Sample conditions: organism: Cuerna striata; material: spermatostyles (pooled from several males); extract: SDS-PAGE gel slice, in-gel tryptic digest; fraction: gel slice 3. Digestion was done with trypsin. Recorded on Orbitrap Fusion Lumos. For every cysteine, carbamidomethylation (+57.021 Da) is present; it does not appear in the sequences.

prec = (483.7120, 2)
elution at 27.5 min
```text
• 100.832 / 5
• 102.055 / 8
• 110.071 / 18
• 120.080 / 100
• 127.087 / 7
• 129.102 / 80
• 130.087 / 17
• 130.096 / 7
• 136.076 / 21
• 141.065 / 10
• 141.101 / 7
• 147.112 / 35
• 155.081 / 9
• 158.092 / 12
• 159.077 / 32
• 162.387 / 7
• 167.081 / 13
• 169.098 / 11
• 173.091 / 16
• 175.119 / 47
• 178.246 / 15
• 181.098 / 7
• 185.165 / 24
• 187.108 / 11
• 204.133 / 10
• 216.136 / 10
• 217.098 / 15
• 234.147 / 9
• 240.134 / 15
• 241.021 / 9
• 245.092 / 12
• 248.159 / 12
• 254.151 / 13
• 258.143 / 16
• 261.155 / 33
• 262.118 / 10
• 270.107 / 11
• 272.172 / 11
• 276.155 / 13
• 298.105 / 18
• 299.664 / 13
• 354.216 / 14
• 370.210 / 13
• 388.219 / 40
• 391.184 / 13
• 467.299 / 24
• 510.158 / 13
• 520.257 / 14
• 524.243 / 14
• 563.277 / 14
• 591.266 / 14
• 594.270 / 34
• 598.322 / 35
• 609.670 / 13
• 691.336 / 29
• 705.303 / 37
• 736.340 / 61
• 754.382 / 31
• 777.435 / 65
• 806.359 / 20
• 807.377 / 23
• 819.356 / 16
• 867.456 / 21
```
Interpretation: FNNAEDEK
Posterior probability: 99%
Modifications: none
Calculated monoisotopic mass: 965.4090 Da
Precursor mass error: +0.4 ppm
Intensity explained: 27%
Bond coverage: 5 of 7
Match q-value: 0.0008
Source protein: ATP synthase subunit alpha (g.31398, A0A1B6FR19)
Residues the ladder does not order: F1-N2, A4-E5
Annotated peaks: 102.06 -> Imm-E, 120.08 -> Imm-F, 129.10 -> y1-H2O, 130.09 -> y1-NH3, 147.11 -> y1, 245.09 -> b2-NH3, 258.14 -> y2-H2O, 262.12 -> b2, 276.16 -> y2, 391.18 -> y3, 591.27 -> y5, 705.30 -> y6